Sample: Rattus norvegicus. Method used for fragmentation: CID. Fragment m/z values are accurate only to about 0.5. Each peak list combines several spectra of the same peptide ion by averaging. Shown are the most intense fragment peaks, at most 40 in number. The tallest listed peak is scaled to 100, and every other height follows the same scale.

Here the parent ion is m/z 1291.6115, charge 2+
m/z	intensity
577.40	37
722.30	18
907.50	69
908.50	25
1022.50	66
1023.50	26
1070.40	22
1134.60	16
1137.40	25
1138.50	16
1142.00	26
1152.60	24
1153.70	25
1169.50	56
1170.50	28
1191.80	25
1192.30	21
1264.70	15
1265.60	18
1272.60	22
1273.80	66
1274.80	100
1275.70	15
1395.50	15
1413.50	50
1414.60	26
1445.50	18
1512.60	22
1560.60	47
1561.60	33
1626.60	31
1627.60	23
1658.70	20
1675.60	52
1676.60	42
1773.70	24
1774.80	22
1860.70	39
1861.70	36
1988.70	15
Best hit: SIVNNGHSFNVEFDDSQDFAVLK, probability 99%
Modifications: none
Chemical formula: C114H168N30O39
Calculated monoisotopic mass: 2581.2085 Da
Explained intensity: 73%
Cleavages seen: 11 of 22
Source protein: Carbonic anhydrase 2 (Ca2, P27139)
Residues: 58-80
Residues the ladder does not order: S1-I2, N4-H7, E12-F13, S16-D18, F19-K23
Labelled peaks:
577.40	37	y(5)
722.30	18	b(7)
907.50	69	y(8)
908.50	25	y(8) iso1
1022.50	66	y(9)
1023.50	26	y(9) iso1
1070.40	22	b(10)
1134.60	16	none
1137.40	25	y(10)
1138.50	16	y(10) iso1
1142.00	26	y(20)(2+)
1152.60	24	none
1153.70	25	none
1169.50	56	b(11)
1170.50	28	b(11) iso1
1191.80	25	y(21)(2+)
1192.30	21	none
1264.70	15	none
1265.60	18	none
1272.60	22	none
1273.80	66	none
1274.80	100	none
1275.70	15	none
1395.50	15	y(12)-H2O
1413.50	50	y(12)
1414.60	26	y(12) iso1
1445.50	18	b(13)
1512.60	22	y(13)
1560.60	47	b(14)
1561.60	33	b(14) iso1
1626.60	31	y(14)
1627.60	23	y(14) iso1
1658.70	20	none
1675.60	52	b(15)
1676.60	42	b(15) iso1
1773.70	24	y(15)
1774.80	22	y(15) iso1
1860.70	39	y(16)
1861.70	36	y(16) iso1
1988.70	15	b(18)-NH3